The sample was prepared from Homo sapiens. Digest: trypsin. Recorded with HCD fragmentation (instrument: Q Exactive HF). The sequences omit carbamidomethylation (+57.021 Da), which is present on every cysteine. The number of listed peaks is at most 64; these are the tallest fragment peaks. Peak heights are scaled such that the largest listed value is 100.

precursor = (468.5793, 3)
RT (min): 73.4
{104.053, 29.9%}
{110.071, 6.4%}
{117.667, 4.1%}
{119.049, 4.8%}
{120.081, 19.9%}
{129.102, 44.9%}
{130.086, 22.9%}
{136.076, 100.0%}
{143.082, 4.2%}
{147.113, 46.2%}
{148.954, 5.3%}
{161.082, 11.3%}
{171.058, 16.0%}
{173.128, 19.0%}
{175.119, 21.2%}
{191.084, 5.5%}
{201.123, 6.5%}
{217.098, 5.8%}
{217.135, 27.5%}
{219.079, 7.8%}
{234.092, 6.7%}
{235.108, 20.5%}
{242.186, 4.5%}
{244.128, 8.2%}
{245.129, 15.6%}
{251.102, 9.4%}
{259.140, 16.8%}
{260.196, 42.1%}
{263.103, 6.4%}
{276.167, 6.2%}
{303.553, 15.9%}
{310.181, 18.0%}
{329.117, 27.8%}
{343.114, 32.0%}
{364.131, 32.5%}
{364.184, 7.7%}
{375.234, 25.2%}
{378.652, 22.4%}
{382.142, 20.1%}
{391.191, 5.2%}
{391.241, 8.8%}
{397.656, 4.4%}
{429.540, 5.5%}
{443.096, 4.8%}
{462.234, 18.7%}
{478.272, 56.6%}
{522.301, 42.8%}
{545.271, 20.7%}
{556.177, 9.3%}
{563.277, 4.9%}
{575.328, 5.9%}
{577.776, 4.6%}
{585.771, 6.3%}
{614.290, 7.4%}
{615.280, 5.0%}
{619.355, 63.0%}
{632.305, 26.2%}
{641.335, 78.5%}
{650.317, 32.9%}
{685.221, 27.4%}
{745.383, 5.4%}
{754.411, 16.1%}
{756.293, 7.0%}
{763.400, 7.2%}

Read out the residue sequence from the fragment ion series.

Precursor neutral mass is 1402.716 Da (m/z 468.5793, charge state 3+).

y series, C-terminal end first, starting from the mass of water plus a proton (19.018):
y1 147.113: +128.095 = K
y2 260.196: +113.083 = L/I
y3 391.241: +131.045 = M
y4 478.272: +87.031 = S
y5 641.335: +163.063 = Y
y6 754.411: +113.076 = L/I
Delta mass, final y ion to intact peptide (MH+): 649.31 = a gap that this step does not resolve

Reading the b ions from the N-terminus, with a proton (1.007) as the start:
b2 244.128: +243.121 = possibly D + K, or G + W, or R + S
b3 391.191: +147.063 = F
b4 462.234: +71.043 = A
b5 563.277: +101.043 = T
b6 650.317: +87.040 = S
b7 763.400: +113.083 = L/I

From these steps alone: [243.121 Da]FATSLYSMLK. Read L as L or I.

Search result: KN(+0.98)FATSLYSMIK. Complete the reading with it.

KN(+0.98) weighs 243.122, for the gap of 243.121.
Peptide mass: 1402.717 Da (calculated).

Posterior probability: 99%
Annotated peaks: M immonium = 104.053; F immonium = 120.081; y1-H2O = 129.102; y1-NH3 = 130.086; Y immonium = 136.076; y1 = 147.113; SL-CO internal = 173.128; SM-CO internal = 191.084; SL internal = 201.123; SM internal = 219.079; N(+0.98)F-CO internal = 235.108; y2-H2O = 242.186; b2 = 244.128; YS internal = 251.102; y2 = 260.196; N(+0.98)F internal = 263.103; YSM-H2O internal = 364.131; SLY internal = 364.184; YSM internal = 382.142; b3 = 391.191; y3 = 391.241; b4 = 462.234; y4 = 478.272; b5-H2O = 545.271; b5 = 563.277; b6-H2O = 632.305; y5 = 641.335; b6 = 650.317; b7-H2O = 745.383; y6 = 754.411; b7 = 763.400